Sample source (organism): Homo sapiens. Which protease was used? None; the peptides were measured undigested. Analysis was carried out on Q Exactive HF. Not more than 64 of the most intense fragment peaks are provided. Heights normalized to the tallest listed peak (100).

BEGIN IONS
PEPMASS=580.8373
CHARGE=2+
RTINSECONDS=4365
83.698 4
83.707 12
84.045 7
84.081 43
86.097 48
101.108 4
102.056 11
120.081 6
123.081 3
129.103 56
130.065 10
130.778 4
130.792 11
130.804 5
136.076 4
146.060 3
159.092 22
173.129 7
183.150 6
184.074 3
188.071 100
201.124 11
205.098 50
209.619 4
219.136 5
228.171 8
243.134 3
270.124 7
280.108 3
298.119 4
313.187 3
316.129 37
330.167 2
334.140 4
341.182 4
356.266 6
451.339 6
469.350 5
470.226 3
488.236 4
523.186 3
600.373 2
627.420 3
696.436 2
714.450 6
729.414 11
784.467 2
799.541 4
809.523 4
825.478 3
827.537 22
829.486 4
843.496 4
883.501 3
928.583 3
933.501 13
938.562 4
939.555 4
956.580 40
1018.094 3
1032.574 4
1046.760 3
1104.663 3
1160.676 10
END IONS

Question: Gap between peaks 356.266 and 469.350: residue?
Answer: Gap: 113.084 | Match: leucine or isoleucine (L/I) | Residue mass: 113.084

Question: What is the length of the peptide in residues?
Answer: The peptide has 10 residues.

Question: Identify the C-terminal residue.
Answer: Tryptophan, written W.

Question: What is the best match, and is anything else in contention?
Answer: KVKIGTSLEW
Conf.: 99%
Alternatives: none found

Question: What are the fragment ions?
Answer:
y1 205.098
immonium L/I 86.097
immonium K-NH3 84.081
b9 956.580
y2-H2O 316.129
immonium W 159.092
b8 827.537
y8 933.501
internal SL 201.124
immonium E 102.056
p 1160.676
b2 228.171
internal SL-CO 173.129
immonium E-H2O 84.045
b3 356.266
b7 714.450
b4-H2O 451.339
b4 469.350
a1 101.108
b9-NH3 939.555
y9 1032.574
b8-H2O 809.523
b9-H2O 938.562
y2 334.140
a8 799.541
internal LE 243.134
a9 928.583
b6 627.420
internal SLE 330.167
b7-H2O 696.436

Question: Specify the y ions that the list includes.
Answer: y1, y2, y8 and y9.

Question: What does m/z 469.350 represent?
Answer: m/z 469.350, ion b4, the first 4 residues (KVKI), charge 1+.

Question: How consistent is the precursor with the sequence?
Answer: We calculate m/z 580.8373, so the error is -0.1 ppm.